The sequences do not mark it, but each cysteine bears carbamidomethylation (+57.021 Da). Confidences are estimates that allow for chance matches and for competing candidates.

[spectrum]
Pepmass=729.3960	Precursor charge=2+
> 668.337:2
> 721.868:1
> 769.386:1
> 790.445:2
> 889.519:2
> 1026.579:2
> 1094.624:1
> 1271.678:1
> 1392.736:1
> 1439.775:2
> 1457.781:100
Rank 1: SSGK[+72.0211]HVTLLVCGK - 35%
Precursor neutral mass: 1456.777 Da
Peak labels: b6 (668.337), b7 (769.386), y7 (790.445), y8 (889.519), y9 (1026.579), b10 (1094.624), p (1457.781)

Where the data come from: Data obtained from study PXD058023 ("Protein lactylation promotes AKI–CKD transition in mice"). The analysed material came from Mus musculus. Experimental condition: material: kidney. Enzyme: trypsin. Mass spectrometer: timsTOF Pro. Fragment m/z values are singly charged equivalents where a charge could be assigned, and as recorded otherwise.